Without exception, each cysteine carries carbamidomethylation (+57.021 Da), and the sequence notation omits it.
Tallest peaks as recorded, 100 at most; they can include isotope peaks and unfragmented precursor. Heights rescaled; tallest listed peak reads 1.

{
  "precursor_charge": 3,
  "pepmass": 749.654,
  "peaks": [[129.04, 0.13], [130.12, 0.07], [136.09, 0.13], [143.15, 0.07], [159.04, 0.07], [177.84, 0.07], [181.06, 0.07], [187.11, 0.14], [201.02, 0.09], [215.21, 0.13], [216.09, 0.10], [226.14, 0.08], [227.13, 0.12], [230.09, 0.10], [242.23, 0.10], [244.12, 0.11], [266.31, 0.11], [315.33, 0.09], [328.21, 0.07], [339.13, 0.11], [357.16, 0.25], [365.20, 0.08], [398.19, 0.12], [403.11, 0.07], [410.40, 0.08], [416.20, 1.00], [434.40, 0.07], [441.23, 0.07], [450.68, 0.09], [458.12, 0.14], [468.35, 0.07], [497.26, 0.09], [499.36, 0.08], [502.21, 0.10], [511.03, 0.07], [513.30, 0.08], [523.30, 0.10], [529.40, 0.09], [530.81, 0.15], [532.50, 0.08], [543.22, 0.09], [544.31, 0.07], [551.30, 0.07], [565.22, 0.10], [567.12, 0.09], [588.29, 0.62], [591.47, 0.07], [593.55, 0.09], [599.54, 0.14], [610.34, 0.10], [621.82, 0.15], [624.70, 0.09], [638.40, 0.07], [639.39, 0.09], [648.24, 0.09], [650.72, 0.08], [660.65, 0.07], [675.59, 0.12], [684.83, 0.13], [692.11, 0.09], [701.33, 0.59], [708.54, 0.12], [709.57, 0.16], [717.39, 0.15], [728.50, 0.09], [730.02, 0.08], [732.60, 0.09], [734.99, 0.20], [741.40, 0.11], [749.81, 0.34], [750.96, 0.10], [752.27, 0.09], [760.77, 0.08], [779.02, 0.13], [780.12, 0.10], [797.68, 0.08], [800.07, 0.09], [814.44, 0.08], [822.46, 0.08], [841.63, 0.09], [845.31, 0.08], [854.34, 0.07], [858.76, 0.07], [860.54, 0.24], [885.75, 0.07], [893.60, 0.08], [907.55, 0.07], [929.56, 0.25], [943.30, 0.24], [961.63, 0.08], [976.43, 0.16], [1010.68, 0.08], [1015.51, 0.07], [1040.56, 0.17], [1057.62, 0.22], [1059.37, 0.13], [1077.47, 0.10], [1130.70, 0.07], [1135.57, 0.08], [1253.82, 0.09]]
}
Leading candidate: SS[+79.9663]SS[+79.9663]PELQTLQDILGDPGDK
How sure: 40%
Alternatives: SSS[+79.9663]S[+79.9663]PELQTLQDILGDPGDK 40%; S[+79.9663]SSS[+79.9663]PELQTLQDILGDPGDK 5%; SS[+79.9663]S[+79.9663]SPELQTLQDILGDPGDK 5%
Protein match: Tuberin (TSC2, P49815)
Residues: 1385-1404
Organism: Homo sapiens
Fragment matches (best match): 129.04 y1-H2O, 227.13 a2, 244.12 b3-H3PO4 or y2-H2O, 266.31 y5^2, 398.19 y4-H2O, 416.20 y4, 513.30 y5-H2O, 529.40 y10^2, 588.29 y6, 650.72 b11-H2O^2, 701.33 y7, 734.99 b6, 814.44 y8, 907.55 b16-H2O^2, 929.56 y9, 976.43 b8, 1057.62 y10, 1059.37 b9-H2O, 1077.47 b9

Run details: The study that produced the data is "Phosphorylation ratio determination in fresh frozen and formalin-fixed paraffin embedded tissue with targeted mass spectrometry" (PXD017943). Organism: Homo sapiens. Sample details: material: formalin-fixed paraffin-embedded brain tissue; clinical group: glioblastoma multiforme. Analysis was carried out on Orbitrap Fusion Lumos. The fragment scans are low resolution (about ±0.5 m/z).